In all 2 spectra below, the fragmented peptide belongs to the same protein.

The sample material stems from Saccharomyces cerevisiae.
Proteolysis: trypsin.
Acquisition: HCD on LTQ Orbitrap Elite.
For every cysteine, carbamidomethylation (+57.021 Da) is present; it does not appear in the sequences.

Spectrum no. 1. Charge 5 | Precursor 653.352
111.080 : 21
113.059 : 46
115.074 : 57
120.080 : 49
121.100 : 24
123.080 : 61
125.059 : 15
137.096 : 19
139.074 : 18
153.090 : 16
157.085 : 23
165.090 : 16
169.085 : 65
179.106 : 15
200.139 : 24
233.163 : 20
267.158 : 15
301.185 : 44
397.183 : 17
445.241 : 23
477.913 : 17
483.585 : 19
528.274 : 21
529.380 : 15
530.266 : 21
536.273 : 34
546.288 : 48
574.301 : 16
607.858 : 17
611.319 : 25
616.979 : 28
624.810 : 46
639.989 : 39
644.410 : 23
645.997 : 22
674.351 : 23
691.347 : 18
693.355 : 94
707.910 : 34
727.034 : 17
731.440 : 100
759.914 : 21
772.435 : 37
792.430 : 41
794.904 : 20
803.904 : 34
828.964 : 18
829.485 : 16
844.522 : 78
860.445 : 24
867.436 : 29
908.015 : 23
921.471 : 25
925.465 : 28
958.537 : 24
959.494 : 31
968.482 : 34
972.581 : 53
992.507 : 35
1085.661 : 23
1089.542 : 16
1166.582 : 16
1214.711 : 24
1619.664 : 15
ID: NLKEM(+15.99)AHLGTHVTSAIESIELQISDLLKR
Estimated probability: 98%
Labelled peaks:
111.080 : 21 ?
113.059 : 46 ?
115.074 : 57 ?
120.080 : 49 ?
121.100 : 24 ?
123.080 : 61 ?
125.059 : 15 ?
137.096 : 19 ?
139.074 : 18 ?
153.090 : 16 ?
157.085 : 23 ?
165.090 : 16 ?
169.085 : 65 ?
179.106 : 15 ?
200.139 : 24 a2
233.163 : 20 ?
267.158 : 15 ?
301.185 : 44 ?
397.183 : 17 ?
445.241 : 23 ?
477.913 : 17 ?
483.585 : 19 b13 3+
528.274 : 21 ?
529.380 : 15 y4
530.266 : 21 ?
536.273 : 34 b15 3+
546.288 : 48 ?
574.301 : 16 ?
607.858 : 17 y10 2+
611.319 : 25 ?
616.979 : 28 b17 3+
624.810 : 46 b11 2+
639.989 : 39 ?
644.410 : 23 y5
645.997 : 22 b18 3+
674.351 : 23 b12 2+
691.347 : 18 ?
693.355 : 94 ?
707.910 : 34 y12 2+
727.034 : 17 ?
731.440 : 100 y6
759.914 : 21 ?
772.435 : 37 y13 2+
792.430 : 41 ?
794.904 : 20 b15-H2O 2+
803.904 : 34 b15 2+
828.964 : 18 ?
829.485 : 16 ?
844.522 : 78 y7
860.445 : 24 b16 2+
867.436 : 29 ?
908.015 : 23 y16 2+
921.471 : 25 ?
925.465 : 28 ?
958.537 : 24 y17 2+
959.494 : 31 ?
968.482 : 34 b18 2+
972.581 : 53 y8
992.507 : 35 b9-H2O
1085.661 : 23 y9
1089.542 : 16 b20 2+
1166.582 : 16 ?
1214.711 : 24 y10
1619.664 : 15 ?

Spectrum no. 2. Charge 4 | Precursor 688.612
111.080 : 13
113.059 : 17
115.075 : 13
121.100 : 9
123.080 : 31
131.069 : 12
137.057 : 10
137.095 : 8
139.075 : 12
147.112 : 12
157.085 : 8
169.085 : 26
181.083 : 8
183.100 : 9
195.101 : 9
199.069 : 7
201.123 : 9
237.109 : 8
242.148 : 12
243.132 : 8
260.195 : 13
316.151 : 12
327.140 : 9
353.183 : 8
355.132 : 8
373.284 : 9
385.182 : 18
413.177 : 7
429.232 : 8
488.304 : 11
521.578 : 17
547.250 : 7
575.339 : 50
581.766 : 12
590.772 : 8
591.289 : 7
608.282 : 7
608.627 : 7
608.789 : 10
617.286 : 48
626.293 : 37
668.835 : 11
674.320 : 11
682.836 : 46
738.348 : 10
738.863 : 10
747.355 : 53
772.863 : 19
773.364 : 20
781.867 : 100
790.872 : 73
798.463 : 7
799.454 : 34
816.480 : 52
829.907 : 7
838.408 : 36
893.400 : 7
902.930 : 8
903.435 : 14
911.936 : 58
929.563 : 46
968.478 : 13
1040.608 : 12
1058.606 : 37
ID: EM(+15.99)AHLGTHVTSAIESIELQISDLLK
Estimated probability: 98%
Labelled peaks:
111.080 : 13 ?
113.059 : 17 ?
115.075 : 13 ?
121.100 : 9 ?
123.080 : 31 ?
131.069 : 12 ?
137.057 : 10 ?
137.095 : 8 ?
139.075 : 12 ?
147.112 : 12 y1
157.085 : 8 ?
169.085 : 26 ?
181.083 : 8 ?
183.100 : 9 ?
195.101 : 9 ?
199.069 : 7 ?
201.123 : 9 internal-VT
237.109 : 8 ?
242.148 : 12 internal-LQ
243.132 : 8 internal-IE
260.195 : 13 y2
316.151 : 12 internal-ISD
327.140 : 9 ?
353.183 : 8 ?
355.132 : 8 ?
373.284 : 9 y3
385.182 : 18 ?
413.177 : 7 ?
429.232 : 8 internal-ISDL
488.304 : 11 y4
521.578 : 17 ?
547.250 : 7 b10 2+
575.339 : 50 y5
581.766 : 12 b11-H2O 2+
590.772 : 8 b11 2+
591.289 : 7 b6-CH4SO
608.282 : 7 b17 3+
608.627 : 7 ?
608.789 : 10 ?
617.286 : 48 b12-H2O 2+
626.293 : 37 b12 2+
668.835 : 11 ?
674.320 : 11 ?
682.836 : 46 b13 2+
738.348 : 10 b14-H2O 2+
738.863 : 10 ?
747.355 : 53 b14 2+
772.863 : 19 ?
773.364 : 20 ?
781.867 : 100 b15-H2O 2+
790.872 : 73 b15 2+
798.463 : 7 y7-H2O
799.454 : 34 y7-NH3
816.480 : 52 y7
829.907 : 7 ?
838.408 : 36 b16-H2O 2+
893.400 : 7 b8
902.930 : 8 b17-H2O 2+
903.435 : 14 b17-H2O 2+ 13C
911.936 : 58 b17 2+
929.563 : 46 y8
968.478 : 13 b18 2+
1040.608 : 12 y9-H2O
1058.606 : 37 y9

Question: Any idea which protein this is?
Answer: Transcription factor PDR1 (PDR1, P12383).

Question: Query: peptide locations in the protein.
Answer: NLKEMAHLGTHVTSAIESIELQISDLLKR (178-206), EMAHLGTHVTSAIESIELQISDLLK (181-205).

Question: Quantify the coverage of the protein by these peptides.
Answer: The coverage comes to 29 of 1068 residues, or 3%.